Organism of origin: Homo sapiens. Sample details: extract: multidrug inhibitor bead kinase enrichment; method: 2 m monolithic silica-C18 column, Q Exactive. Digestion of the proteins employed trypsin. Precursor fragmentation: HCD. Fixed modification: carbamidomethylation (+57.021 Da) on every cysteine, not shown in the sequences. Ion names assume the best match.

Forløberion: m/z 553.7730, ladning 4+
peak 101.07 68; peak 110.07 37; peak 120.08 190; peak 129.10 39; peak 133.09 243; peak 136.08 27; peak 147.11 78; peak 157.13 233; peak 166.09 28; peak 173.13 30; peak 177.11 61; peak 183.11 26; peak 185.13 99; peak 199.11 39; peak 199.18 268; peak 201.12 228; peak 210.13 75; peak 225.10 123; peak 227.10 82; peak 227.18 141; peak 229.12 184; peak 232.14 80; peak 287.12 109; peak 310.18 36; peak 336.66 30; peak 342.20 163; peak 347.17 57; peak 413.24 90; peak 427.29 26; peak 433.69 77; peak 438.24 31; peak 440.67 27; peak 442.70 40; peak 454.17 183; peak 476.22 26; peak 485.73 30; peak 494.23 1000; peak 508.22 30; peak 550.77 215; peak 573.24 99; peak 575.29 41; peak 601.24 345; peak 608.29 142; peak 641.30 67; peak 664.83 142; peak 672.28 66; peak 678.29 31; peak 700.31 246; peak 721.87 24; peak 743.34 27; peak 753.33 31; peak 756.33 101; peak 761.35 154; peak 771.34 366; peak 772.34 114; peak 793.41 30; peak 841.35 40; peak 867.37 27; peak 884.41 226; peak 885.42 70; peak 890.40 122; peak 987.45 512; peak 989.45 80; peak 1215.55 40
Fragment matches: 147.11 -> y1+ +K | 310.18 -> y2+ +Y | 438.24 -> y3+ +Q | 575.29 -> y4+ +H | 761.35 -> y6+ +GE | 890.40 -> y7+ +E | 987.45 -> y8+ +P | 494.23 -> y8++ | 550.77 -> y9++ +L | 1215.55 -> y10+ +D | 608.29 -> y10++ | 664.83 -> y11++ +L | 225.10 -> b2+ +SH | 454.17 -> b4+ +ND | 601.24 -> b5+ +F | 700.31 -> b6+ +V | 771.34 -> b7+ +A | 129.10 -> y1-H2O+ | 743.34 -> y6-H2O+ | 753.33 -> b7-H2O+ | 573.24 -> a5+ | 157.13 -> int AI-CO | 185.13 -> int AI | 199.11 -> int PE-CO | 199.18 -> int IL-CO | 201.12 -> int LD-CO | 227.10 -> int PE | 227.18 -> int IL | 229.12 -> int LD | 342.20 -> int ILD | 413.24 -> int AILD | 101.07 -> Imm-Q | 110.07 -> Imm-H | 120.08 -> Imm-F | 136.08 -> Imm-Y
Putative peptide: SHNDFVAILDLPEGEHQYK, probability 75%; SHNN[Deamidated]FVAILDLPEGEHQYK, probability 5%
The fragments do not clearly separate these candidates.
Neutral mass: 2211.063 Da